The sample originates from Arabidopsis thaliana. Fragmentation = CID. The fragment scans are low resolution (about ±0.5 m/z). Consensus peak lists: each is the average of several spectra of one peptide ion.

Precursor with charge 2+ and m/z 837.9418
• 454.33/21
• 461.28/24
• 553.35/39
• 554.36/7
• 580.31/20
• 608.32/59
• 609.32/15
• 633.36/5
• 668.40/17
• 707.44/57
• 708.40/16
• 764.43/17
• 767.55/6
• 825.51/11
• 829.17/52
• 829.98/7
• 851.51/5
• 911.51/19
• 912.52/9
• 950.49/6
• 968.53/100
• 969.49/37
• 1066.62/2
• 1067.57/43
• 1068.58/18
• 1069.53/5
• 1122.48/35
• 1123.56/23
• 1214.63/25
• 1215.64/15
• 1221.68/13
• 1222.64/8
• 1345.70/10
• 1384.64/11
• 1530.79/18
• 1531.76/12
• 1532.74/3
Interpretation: (+144.10)-GQMFVGSGVDVYK(+144.10) (confidence 99%)
PTMs: an iTRAQ 4-plex tag on the N-terminus and an iTRAQ 4-plex tag on K13 | Molecular formula: C70[13C]6H119N17[15N]2O21S | Share of listed intensity explained: 92%
Matched peaks: y_2 454.33 | b_3 461.28 | y_3 553.35 | y_3 13C 554.36 | a_4 580.31 | b_4 608.32 | b_4 13C 609.32 | y_4 668.40 | b_5 707.44 | b_5 13C 708.40 | b_6 764.43 | y_5 767.55 | prec-18(2+) 829.17 | b_7 851.51 | y_7 911.51 | y_7 13C 912.52 | y_8-18 950.49 | y_8 968.53 | y_8 13C 969.49 | y_9 1067.57 | y_9 13C 1068.58 | b_10 1122.48 | b_10 13C 1123.56 | y_10 1214.63 | y_10 13C 1215.64 | b_11 1221.68 | b_11 13C 1222.64 | y_11 1345.70 | b_12 1384.64